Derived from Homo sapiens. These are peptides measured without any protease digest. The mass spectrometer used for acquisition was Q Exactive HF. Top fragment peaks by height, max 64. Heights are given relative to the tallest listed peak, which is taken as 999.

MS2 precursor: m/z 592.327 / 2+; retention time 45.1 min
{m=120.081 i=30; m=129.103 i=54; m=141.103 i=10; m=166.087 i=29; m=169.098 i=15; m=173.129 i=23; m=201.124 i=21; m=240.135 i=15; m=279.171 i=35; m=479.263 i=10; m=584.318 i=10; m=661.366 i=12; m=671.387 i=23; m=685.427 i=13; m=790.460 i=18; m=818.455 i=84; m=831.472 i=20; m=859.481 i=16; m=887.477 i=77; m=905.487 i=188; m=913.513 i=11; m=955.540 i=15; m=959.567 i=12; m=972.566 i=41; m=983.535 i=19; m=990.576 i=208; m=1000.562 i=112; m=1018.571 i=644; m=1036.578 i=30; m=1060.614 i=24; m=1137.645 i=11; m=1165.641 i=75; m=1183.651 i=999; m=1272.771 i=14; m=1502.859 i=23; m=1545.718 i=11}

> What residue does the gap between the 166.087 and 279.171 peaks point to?
Subtraction gives 113.084, which matches the residue mass of leucine or isoleucine (L/I) (113.084).

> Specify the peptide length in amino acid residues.
9 residues in total.

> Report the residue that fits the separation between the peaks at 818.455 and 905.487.
The two peaks differ by 87.032; this matches serine (S), residue mass 87.032.

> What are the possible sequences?
KRKEEFSLF, probability 99%

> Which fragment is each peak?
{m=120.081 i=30 [imm(F)]; m=129.103 i=54 [unassigned]; m=141.103 i=10 [unassigned]; m=166.087 i=29 [y1]; m=169.098 i=15 [unassigned]; m=173.129 i=23 [internal SL-CO]; m=201.124 i=21 [internal SL]; m=240.135 i=15 [unassigned]; m=279.171 i=35 [y2]; m=479.263 i=10 [unassigned]; m=584.318 i=10 [unassigned]; m=661.366 i=12 [unassigned]; m=671.387 i=23 [b5]; m=685.427 i=13 [unassigned]; m=790.460 i=18 [a6]; m=818.455 i=84 [b6]; m=831.472 i=20 [unassigned]; m=859.481 i=16 [unassigned]; m=887.477 i=77 [b7-H2O]; m=905.487 i=188 [b7]; m=913.513 i=11 [unassigned]; m=955.540 i=15 [unassigned]; m=959.567 i=12 [unassigned]; m=972.566 i=41 [unassigned]; m=983.535 i=19 [unassigned]; m=990.576 i=208 [a8]; m=1000.562 i=112 [b8-H2O]; m=1018.571 i=644 [b8]; m=1036.578 i=30 [unassigned]; m=1060.614 i=24 [unassigned]; m=1137.645 i=11 [unassigned]; m=1165.641 i=75 [unassigned]; m=1183.651 i=999 [parent]; m=1272.771 i=14 [unassigned]; m=1502.859 i=23 [unassigned]; m=1545.718 i=11 [unassigned]}

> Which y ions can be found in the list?
y1 and y2.

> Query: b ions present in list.
b5, b6, b7 and b8.

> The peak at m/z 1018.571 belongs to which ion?
The signal at m/z 1018.571 is annotated b8: the first 8 residues (KRKEEFSL), charge 1+.

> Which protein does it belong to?
Metal transporter CNNM3 (CNNM3, Q8NE01), residues 473 to 481.